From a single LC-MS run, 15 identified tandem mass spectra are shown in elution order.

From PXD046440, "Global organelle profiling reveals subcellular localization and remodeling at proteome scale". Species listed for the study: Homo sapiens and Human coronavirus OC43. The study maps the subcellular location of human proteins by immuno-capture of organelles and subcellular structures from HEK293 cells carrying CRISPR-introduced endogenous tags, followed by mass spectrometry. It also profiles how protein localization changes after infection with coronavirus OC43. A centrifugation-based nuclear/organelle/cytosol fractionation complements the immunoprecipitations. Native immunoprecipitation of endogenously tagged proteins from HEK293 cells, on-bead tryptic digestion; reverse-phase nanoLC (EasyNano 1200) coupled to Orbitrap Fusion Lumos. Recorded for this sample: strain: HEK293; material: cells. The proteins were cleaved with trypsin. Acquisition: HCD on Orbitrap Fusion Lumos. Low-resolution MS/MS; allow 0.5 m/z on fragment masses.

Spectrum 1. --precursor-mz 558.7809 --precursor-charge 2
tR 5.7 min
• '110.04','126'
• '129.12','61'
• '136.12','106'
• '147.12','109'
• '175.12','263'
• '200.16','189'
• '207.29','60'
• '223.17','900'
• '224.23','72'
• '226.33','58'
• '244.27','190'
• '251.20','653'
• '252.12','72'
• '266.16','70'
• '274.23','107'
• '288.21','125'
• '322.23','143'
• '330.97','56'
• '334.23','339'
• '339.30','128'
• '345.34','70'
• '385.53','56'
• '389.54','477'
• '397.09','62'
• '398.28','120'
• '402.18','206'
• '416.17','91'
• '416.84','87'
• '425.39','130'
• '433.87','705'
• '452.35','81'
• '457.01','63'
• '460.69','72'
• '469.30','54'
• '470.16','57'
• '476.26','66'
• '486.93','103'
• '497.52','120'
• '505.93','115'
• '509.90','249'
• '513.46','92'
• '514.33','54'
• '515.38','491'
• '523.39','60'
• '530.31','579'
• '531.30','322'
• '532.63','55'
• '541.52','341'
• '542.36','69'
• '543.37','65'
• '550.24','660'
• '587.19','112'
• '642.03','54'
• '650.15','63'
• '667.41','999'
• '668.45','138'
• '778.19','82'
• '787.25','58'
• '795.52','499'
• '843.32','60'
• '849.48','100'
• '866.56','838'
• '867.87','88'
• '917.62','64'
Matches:
#1 AGGALC[+57.0215]ANGAVR [good]
Modified residues: carbamidomethylation on C6 | Intensity explained: 17% | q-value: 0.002 | Protein match: 5-hydroxytryptamine receptor 1A (HTR1A, P08908)
Fragment matches: b(2) = 129.12, y(1) = 175.12, y(2) = 274.23, y(3) = 345.34, y(4) = 402.18, y(11)^2 = 523.39, b(6) = 530.31, precursor-H2O^2 = 550.24, y(6) = 587.19, b(10) = 843.32

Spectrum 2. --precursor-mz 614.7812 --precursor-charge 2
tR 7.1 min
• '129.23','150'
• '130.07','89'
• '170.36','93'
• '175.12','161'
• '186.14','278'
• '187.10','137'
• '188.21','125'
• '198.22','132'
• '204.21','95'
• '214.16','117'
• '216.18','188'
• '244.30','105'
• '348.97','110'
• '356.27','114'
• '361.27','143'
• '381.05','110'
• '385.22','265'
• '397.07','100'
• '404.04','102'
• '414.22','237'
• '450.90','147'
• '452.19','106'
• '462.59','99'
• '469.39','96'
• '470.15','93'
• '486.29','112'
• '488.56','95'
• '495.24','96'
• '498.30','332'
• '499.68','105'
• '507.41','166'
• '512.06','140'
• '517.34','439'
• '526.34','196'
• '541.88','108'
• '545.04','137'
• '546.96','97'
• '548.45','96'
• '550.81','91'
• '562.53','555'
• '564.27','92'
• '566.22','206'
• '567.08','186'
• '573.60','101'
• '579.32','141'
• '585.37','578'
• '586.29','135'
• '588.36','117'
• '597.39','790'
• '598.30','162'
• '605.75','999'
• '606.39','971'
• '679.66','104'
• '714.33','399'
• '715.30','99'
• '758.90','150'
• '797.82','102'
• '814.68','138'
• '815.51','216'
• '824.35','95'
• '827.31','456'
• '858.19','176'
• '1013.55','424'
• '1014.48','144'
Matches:
#1 QSGELESHADR [firm]
Modified residues: none | Intensity explained: 38% | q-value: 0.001 | Protein match: Centrosomal protein of 68 kDa (CEP68, Q76N32)
Fragment matches: y(1) = 175.12, b(2)-H2O = 198.22, b(2) = 216.18, y(3) = 361.27, b(4)-NH3 = 385.22, y(7)^2 = 414.22, y(4) = 498.30, y(9)^2 = 507.41, y(10)^2 = 550.81, y(5) = 585.37, y(5) iso1 = 586.29, precursor-H2O^2 = 605.75, y(6) = 714.33, y(6) iso1 = 715.30, y(7) = 827.31, y(9) = 1013.55, y(9) iso1 = 1014.48

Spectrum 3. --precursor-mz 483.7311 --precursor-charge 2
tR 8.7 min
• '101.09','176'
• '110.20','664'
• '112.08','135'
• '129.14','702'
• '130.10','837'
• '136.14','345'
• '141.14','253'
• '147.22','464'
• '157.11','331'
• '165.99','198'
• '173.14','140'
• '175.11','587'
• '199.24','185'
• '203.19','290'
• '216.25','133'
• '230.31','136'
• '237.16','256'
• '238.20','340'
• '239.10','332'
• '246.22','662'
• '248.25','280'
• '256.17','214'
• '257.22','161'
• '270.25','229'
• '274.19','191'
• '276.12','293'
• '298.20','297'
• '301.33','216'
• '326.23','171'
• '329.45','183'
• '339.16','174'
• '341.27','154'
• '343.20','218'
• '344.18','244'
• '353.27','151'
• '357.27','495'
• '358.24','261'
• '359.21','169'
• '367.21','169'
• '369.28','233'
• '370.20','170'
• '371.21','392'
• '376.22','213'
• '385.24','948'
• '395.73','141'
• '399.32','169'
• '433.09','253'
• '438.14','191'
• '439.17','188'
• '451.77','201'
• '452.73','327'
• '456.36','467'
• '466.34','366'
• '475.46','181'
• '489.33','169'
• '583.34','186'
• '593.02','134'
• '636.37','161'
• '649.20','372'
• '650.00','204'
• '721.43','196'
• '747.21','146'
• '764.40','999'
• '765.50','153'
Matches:
#1 TTDC[+57.0215]LQTK [firm]
Modified residues: carbamidomethylation on C4 | Intensity explained: 21% | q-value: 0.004 | Protein match: Inactive tyrosine-protein kinase PEAK1 (PEAK1, Q9H792)
Fragment matches: y(1)-H2O = 129.14, y(1) = 147.22, a(2) = 175.11, b(2) = 203.19, y(2) = 248.25, y(3) = 376.22, y(4) = 489.33, y(6) = 764.40, y(6) iso1 = 765.50

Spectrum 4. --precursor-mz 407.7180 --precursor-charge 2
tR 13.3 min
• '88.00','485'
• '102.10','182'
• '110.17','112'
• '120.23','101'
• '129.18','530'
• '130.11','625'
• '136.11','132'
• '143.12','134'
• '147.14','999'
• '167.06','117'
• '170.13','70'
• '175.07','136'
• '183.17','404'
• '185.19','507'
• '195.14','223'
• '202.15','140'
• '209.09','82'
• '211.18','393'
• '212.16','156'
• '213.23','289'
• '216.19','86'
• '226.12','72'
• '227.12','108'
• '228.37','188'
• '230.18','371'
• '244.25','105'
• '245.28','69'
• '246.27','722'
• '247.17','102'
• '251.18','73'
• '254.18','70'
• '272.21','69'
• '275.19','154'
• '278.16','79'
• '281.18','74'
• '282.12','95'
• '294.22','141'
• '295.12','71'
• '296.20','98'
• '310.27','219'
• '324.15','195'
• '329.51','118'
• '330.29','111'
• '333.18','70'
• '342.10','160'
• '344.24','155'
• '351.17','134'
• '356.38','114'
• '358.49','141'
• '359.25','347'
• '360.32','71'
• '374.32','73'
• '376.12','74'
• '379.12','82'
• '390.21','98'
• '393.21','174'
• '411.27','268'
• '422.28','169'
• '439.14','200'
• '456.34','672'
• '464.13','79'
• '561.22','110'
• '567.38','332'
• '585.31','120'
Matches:
#1 DNEPIVK [firm]
Modified residues: none | Intensity explained: 38% | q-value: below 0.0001 | Protein match: Cyclin-dependent kinase 17 (CDK17, Q00537)
Fragment matches: a(1) = 88.00, y(1)-H2O = 129.18, y(1) = 147.14, a(2) = 202.15, b(2)-NH3 = 213.23, b(2) = 230.18, y(2) = 246.27, b(3)-NH3 = 342.10, y(3) or b(3) = 359.25, y(4) = 456.34, y(5) = 585.31

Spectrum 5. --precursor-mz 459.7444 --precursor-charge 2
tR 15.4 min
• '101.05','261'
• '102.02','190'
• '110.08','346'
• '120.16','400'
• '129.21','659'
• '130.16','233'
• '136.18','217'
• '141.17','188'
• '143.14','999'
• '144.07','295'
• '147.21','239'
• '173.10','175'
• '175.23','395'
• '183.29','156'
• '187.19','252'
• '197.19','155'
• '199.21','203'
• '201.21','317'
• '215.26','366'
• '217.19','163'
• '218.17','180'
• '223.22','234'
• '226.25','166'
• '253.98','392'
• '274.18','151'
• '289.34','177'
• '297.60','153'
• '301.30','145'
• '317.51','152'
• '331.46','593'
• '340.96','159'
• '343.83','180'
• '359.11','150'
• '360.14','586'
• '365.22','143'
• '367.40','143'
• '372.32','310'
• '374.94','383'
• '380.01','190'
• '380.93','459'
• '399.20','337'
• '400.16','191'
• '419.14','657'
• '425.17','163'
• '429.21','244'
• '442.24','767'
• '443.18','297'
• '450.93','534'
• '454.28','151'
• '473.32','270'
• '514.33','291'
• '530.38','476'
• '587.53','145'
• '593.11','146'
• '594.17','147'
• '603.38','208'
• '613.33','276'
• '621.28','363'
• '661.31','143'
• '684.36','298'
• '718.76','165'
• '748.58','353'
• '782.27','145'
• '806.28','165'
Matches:
#1 QLM[+15.9949]GLAGGR [firm]
Modified residues: oxidation on M3 | Intensity explained: 18% | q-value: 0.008 | Protein match: Histone deacetylase 4 (HDAC4, P56524)
Fragment matches: a(1) = 101.05, y(1) = 175.23, y(3) = 289.34, y(4) = 360.14, b(4)-NH3 = 429.21, precursor-H2O^2 = 450.93, y(5) = 473.32, y(6) = 530.38, b(6)-NH3 = 613.33

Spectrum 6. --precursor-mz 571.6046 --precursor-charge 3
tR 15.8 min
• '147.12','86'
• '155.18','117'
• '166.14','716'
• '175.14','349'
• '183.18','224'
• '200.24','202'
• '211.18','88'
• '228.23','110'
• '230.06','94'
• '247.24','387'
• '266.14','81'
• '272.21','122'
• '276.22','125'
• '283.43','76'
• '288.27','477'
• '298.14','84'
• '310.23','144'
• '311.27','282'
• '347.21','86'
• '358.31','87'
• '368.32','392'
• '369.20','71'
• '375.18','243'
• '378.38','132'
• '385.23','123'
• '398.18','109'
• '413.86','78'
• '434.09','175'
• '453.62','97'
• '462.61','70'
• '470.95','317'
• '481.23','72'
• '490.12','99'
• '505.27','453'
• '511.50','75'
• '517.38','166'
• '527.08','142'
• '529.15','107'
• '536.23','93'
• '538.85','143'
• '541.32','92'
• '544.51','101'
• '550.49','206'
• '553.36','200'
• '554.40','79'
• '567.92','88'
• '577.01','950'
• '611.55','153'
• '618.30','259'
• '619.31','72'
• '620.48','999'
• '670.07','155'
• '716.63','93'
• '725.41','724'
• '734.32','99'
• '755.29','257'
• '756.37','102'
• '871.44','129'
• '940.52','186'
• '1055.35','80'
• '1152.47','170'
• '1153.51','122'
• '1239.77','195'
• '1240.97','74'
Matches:
#1 VM[+15.9949]QVSPDGQHLASGDR [firm]
Modified residues: oxidation on M2 | Intensity explained: 48% | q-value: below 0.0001 | Protein match: WD repeat-containing protein 62 (WDR62, O43379)
Fragment matches: y(1) = 175.14, b(2) = 247.24, y(3) = 347.21, b(3) = 375.18, y(11)^3 = 385.23, y(12)^3 = 413.86, y(4) = 434.09, y(9)^2 = 470.95, y(5) = 505.27, y(15)^3 = 538.85, y(11)-H2O^2 = 567.92, y(11)^2 = 577.01, y(6) = 618.30, y(6) iso1 = 619.31, y(12)^2 = 620.48, y(13)^2 = 670.07, y(14)^2 = 734.32, y(7) or b(7)-H2O = 755.29, y(9) = 940.52, y(10) = 1055.35, y(11) = 1152.47, y(11) iso1 = 1153.51, y(12) = 1239.77, y(12) iso1 = 1240.97

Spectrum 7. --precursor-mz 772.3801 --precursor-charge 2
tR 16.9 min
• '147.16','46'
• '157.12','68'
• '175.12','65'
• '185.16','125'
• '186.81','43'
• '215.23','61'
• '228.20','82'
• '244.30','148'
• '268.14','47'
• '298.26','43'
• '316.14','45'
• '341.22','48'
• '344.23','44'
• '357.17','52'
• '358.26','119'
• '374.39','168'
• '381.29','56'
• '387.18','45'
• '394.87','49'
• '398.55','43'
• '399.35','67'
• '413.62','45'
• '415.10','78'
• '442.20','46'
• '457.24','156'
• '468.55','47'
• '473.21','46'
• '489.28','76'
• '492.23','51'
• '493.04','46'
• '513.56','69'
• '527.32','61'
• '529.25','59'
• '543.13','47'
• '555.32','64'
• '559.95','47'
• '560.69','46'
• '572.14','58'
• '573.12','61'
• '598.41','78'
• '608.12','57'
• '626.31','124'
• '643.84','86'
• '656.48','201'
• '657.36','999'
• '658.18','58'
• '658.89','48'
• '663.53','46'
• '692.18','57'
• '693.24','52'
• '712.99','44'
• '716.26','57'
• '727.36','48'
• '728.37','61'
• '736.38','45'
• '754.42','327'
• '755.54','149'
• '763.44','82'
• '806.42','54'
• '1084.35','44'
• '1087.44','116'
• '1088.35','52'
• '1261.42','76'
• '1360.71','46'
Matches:
#1 LNTQGSHLGSC[+57.0215]IEK [good]
Modified residues: carbamidomethylation on C11 | Intensity explained: 11% | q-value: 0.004 | Protein match: SH3 domain-binding protein 5-like (SH3BP5L, Q7L8J4)
Fragment matches: y(1) = 147.16, b(2) = 228.20, b(4) = 457.24, y(12)^2 = 658.89, precursor-H2O^2 = 763.44, y(7) = 806.42, y(10) = 1087.44, y(10) iso1 = 1088.35

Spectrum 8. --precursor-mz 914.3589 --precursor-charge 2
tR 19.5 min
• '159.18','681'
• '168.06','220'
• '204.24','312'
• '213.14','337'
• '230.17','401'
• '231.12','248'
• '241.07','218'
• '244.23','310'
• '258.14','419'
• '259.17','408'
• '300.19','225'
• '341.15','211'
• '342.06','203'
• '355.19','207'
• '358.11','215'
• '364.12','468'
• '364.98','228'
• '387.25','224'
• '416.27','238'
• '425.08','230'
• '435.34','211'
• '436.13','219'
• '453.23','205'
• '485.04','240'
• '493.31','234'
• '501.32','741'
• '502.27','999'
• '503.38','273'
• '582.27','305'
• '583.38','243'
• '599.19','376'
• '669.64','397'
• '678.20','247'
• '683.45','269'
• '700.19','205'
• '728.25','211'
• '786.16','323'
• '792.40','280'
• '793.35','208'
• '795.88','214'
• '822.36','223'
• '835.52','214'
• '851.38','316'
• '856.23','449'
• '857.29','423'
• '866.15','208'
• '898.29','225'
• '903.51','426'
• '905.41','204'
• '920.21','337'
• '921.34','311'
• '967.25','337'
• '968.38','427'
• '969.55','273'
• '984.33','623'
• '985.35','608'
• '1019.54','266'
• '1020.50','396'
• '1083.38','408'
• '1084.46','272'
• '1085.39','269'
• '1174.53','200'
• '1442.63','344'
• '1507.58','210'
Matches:
#1 WAEDNEVQNC[+57.0215]M[+15.9949]AC[+57.0215]GK [firm]
Modified residues: carbamidomethylation on C10, oxidation on M11 and carbamidomethylation on C13 | Intensity explained: 31% | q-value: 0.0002 | Protein match: Early endosome antigen 1 (EEA1, Q15075)
Fragment matches: y(2) = 204.24, a(2) = 230.17, b(2)-NH3 = 241.07, b(2) = 258.14, y(3) = 364.12, b(3) = 387.25, y(4) = 435.34, b(4) = 502.27, b(4) iso1 = 503.38, y(5) = 582.27, b(5)-NH3 = 599.19, b(6)-NH3 = 728.25, y(7) = 856.23, precursor-H2O^2 = 905.41, y(8) = 984.33, y(9) = 1083.38, y(9) iso1 = 1084.46

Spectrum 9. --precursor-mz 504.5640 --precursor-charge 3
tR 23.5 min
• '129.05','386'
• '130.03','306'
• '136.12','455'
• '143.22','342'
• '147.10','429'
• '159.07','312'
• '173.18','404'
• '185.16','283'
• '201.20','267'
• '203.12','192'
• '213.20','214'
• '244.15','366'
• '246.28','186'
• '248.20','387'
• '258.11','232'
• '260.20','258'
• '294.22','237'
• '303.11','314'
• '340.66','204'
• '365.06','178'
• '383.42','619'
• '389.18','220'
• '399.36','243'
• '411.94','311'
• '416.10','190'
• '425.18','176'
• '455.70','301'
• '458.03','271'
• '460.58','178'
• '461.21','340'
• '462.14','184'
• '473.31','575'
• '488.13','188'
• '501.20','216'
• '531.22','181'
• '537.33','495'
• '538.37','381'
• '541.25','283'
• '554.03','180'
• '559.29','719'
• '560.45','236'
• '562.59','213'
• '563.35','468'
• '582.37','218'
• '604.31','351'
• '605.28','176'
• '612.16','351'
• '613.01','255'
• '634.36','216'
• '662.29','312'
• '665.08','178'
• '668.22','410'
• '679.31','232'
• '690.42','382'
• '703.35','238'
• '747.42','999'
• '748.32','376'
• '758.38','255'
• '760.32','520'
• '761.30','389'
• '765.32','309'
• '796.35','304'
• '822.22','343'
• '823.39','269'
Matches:
#1 TRAETMGPMGWM[+15.9949]K [firm]
Modified residues: oxidation on M12 | Intensity explained: 34% | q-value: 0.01 | Protein match: Protein POLR1D, isoform 2 (POLR1D, P0DPB5)
Fragment matches: y(1) = 147.10, immonium W = 159.07, b(2) = 258.11, y(2) = 294.22, y(6)^2 = 383.42, y(7)^2 = 411.94, b(9)^2 = 488.13, y(4) = 537.33, b(5)-H2O = 541.25, b(5) = 559.29, b(5) iso1 = 560.45, y(5) = 668.22, b(6) = 690.42, b(7) = 747.42, b(7) iso1 = 748.32, y(6) = 765.32, y(7) = 822.22

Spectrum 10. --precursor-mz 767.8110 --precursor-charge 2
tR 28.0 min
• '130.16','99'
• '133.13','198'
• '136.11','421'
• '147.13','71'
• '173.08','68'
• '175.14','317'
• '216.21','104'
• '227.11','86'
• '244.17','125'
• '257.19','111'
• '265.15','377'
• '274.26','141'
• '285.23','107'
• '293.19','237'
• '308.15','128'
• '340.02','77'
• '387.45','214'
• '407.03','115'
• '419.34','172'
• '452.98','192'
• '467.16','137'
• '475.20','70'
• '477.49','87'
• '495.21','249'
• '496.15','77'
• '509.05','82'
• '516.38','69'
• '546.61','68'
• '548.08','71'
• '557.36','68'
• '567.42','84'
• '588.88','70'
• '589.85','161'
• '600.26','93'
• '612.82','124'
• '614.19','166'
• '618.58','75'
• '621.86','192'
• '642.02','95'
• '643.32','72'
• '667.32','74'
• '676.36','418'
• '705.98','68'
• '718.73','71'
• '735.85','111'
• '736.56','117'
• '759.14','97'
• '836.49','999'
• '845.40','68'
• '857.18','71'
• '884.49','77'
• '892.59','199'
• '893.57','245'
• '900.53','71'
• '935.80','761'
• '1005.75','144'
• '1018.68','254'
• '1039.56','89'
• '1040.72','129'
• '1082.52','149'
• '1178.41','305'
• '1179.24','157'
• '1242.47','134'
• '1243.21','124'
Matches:
#1 YEC[+57.0215]M[+15.9949]VC[+57.0215]C[+57.0215]ELVR [firm]
Modified residues: carbamidomethylation on C3, oxidation on M4, carbamidomethylation on C6 and carbamidomethylation on C7 | Intensity explained: 43% | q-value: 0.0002 | Protein match: Transcriptional repressor NF-X1 (NFX1, Q12986)
Fragment matches: y(1) = 175.14, y(2)-NH3 = 257.19, a(2) = 265.15, y(2) = 274.26, b(2) = 293.19, y(3) = 387.45, b(3) = 452.98, y(4) = 516.38, b(4) = 600.26, y(9)^2 = 621.86, y(5) = 676.36, precursor-H2O^2 = 759.14, y(6) = 836.49, y(7) = 935.80, y(8) = 1082.52, y(9) = 1242.47

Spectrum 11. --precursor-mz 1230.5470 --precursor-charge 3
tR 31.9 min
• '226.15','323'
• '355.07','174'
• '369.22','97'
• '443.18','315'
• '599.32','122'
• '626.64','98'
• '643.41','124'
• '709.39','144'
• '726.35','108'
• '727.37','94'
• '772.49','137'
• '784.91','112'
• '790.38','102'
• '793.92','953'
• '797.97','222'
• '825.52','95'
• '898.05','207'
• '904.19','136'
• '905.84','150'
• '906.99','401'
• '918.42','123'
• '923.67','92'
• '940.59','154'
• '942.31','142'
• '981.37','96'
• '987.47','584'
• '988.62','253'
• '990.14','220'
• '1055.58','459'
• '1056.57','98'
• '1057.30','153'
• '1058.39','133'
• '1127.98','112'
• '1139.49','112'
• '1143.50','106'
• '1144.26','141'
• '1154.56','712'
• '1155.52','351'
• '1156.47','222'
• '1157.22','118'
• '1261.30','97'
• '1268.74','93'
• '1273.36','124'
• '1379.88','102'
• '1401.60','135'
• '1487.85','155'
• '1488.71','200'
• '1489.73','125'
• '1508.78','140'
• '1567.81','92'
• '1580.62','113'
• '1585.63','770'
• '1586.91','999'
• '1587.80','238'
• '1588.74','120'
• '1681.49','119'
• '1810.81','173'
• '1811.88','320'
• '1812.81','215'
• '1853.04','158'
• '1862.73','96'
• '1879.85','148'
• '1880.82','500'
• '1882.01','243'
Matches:
#1 AEEDRPLEDVPQEAEGNPQPSEEGVSQEAEGNPR [firm]
Modified residues: none | Intensity explained: 41% | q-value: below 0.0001 | Protein match: Transcription elongation factor A protein-like 8 (TCEAL8, Q8IYN2)
Fragment matches: y(3)-NH3 = 369.22, y(4) = 443.18, b(11)^2 = 626.64, y(6) = 643.41, y(7) = 772.49, b(14)^2 = 790.38, y(17)^2 = 905.84, b(17)^2 or b(8) = 940.59, y(9) = 987.47, y(9) iso1 = 988.62, b(9) = 1055.58, b(9) iso1 = 1056.57, y(11) = 1143.50, b(10) = 1154.56, b(10) iso1 = 1155.52, y(24)^2 = 1268.74, y(13) = 1401.60, y(28)-H2O^2 = 1487.85, y(14) = 1488.71, y(14) iso1 = 1489.73, b(13) = 1508.78, y(15)-H2O = 1567.81, y(15) = 1585.63, y(17) = 1810.81, b(17) = 1879.85

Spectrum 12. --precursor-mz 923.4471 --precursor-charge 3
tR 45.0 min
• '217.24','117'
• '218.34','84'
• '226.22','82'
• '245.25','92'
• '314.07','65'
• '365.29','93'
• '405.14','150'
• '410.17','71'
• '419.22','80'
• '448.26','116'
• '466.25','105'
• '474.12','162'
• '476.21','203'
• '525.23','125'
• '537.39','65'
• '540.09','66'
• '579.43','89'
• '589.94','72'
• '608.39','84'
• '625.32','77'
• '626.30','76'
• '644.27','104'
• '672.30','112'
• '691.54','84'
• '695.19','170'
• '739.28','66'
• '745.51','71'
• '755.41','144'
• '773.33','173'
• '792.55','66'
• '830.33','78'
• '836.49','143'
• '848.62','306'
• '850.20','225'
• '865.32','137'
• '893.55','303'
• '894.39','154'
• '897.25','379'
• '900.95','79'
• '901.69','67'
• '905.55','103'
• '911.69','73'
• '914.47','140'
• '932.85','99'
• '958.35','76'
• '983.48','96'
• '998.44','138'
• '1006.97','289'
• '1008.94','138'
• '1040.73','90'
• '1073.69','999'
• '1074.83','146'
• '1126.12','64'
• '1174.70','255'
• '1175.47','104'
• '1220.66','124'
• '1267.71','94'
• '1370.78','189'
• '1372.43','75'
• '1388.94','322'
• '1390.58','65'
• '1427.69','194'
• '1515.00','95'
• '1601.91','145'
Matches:
#1 GASTDSGIDTAPC[+57.0215]M[+15.9949]PATILGPVHLAGSR [good]
Modified residues: carbamidomethylation on C13 and oxidation on M14 | Intensity explained: 40% | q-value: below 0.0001 | Protein match: Signal-induced proliferation-associated 1-like protein 2 (SIPA1L2, Q9P2F8)
Fragment matches: y(2)-NH3 = 245.25, b(12)^2 = 537.39, y(14)^2 = 695.19, y(8) = 836.49, y(16)^2 = 848.62, y(9) = 893.55, y(9) iso1 = 894.39, y(17)^2 = 897.25, b(10) = 905.55, y(18)^2 = 932.85, y(19)^2 = 983.48, y(20)^2 = 1040.73, b(12) = 1073.69, b(12) iso1 = 1074.83, y(12) = 1220.66, y(14) = 1388.94

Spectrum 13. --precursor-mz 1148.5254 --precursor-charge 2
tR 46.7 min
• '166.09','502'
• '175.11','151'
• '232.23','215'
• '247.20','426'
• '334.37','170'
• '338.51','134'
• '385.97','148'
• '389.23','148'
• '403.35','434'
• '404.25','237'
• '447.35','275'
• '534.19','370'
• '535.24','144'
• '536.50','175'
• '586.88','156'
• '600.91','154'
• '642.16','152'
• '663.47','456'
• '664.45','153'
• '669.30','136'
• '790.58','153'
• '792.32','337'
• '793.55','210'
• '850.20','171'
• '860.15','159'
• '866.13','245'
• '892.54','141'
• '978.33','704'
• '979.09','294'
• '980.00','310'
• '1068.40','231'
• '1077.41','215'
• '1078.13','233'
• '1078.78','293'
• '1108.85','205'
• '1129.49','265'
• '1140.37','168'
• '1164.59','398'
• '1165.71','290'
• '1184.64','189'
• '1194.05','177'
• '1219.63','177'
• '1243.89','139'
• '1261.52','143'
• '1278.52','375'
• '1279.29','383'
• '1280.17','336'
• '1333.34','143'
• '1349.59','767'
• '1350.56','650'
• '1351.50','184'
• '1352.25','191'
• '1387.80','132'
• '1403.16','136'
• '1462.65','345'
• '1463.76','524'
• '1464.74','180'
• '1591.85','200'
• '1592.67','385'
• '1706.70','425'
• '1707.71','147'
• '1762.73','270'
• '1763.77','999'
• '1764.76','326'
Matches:
#1 VM[+15.9949]SSIGNELANSVWEESSQGR [firm]
Modified residues: oxidation on M2 | Intensity explained: 36% | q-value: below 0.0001 | Protein match: Arf-GAP with GTPase, ANK repeat and PH domain-containing protein 1 (AGAP1, Q9UPQ3)
Fragment matches: y(1) = 175.11, y(2) = 232.23, b(2) = 247.20, y(4) = 447.35, y(5) or b(5) = 534.19, y(7) = 792.32, y(8) = 978.33, y(9) = 1077.41, y(10) = 1164.59, y(10) iso1 = 1165.71, b(12) = 1219.63, y(11)-NH3 = 1261.52, y(11) = 1278.52, y(12) = 1349.59, y(12) iso1 = 1350.56, y(13) = 1462.65, y(14) = 1591.85, y(16) or b(16) = 1762.73

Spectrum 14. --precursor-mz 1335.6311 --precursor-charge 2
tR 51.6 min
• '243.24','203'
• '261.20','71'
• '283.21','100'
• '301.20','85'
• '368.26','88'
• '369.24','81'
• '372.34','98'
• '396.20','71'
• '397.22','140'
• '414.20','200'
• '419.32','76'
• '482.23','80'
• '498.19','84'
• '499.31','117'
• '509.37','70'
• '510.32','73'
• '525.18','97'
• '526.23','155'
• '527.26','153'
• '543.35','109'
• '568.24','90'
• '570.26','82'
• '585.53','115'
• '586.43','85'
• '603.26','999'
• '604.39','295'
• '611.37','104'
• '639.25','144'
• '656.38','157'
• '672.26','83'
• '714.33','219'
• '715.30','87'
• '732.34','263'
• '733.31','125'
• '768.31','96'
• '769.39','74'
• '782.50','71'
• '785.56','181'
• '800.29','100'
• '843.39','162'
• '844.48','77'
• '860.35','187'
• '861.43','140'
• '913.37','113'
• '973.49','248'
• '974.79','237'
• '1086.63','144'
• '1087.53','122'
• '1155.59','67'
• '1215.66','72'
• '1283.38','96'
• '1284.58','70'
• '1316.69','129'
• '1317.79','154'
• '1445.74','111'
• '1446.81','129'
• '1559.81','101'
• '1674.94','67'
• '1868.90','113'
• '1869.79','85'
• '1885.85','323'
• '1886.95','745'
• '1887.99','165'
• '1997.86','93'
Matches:
#1 LEGNLEEPDDLETEILQEPSGTNK [firm]
Modified residues: none | Intensity explained: 58% | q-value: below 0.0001 | Protein match: Serine/threonine-protein kinase Nek1 (NEK1, Q96PY6)
Fragment matches: b(2) or y(2)-H2O = 243.24, y(2) = 261.20, b(4)-H2O = 396.20, b(4)-NH3 = 397.22, b(4) = 414.20, y(4) = 419.32, a(5) = 499.31, b(5)-H2O = 509.37, b(5)-NH3 = 510.32, b(5) = 527.26, y(6) = 603.26, y(6) iso1 = 604.39, b(6)-NH3 = 639.25, b(6) = 656.38, y(7)-H2O or y(13)-H2O^2 = 714.33, y(7) = 732.34, y(7) iso1 = 733.31, b(7)-NH3 = 768.31, b(7) = 785.56, y(8)-NH3 = 843.39, y(8)-NH3 iso1 = 844.48, y(8) = 860.35, y(9) = 973.49, y(10) = 1086.63, y(10) iso1 = 1087.53, y(11) = 1215.66, y(12) = 1316.69, y(13) = 1445.74, y(17)-NH3 = 1868.90, y(17)-NH3 iso1 = 1869.79, y(17) = 1885.85, y(18)-NH3 = 1997.86

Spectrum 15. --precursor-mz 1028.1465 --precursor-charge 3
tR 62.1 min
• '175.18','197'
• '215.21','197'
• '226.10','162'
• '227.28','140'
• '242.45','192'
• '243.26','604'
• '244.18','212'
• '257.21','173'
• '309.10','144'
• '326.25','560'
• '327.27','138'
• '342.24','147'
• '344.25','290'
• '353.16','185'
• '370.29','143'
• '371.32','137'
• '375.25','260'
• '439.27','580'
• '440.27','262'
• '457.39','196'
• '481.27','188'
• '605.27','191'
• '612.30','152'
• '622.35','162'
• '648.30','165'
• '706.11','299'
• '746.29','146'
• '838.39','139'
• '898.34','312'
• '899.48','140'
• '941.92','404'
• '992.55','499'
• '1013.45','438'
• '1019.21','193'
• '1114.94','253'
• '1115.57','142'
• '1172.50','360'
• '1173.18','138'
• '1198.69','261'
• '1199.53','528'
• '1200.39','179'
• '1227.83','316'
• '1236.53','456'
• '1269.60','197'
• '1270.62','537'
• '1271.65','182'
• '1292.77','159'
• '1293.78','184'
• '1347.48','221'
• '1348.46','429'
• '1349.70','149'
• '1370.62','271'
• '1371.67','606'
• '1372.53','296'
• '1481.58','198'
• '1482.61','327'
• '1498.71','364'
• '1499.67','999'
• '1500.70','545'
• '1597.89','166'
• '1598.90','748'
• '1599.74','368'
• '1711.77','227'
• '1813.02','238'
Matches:
#1 EIQQLQDMITQNDDDVFFRELEAER [firm]
Modified residues: none | Intensity explained: 26% | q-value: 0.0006 | Protein match: Centrosomal protein of 95 kDa (CEP95, Q96GE4)
Fragment matches: y(1) = 175.18, a(2) = 215.21, b(2) = 243.26, y(5)^2 = 309.10, b(3)-H2O = 353.16, y(3) = 375.25, b(4)-H2O = 481.27, b(5) = 612.30, y(10)^2 = 648.30, y(11)^2 = 706.11, y(6) = 746.29, b(7)-NH3 = 838.39, y(15)^2 = 941.92, y(16)^2 = 992.55, y(18)^2 = 1114.94, y(19)^2 = 1172.50, y(20)^2 = 1236.53, y(21)^2 = 1292.77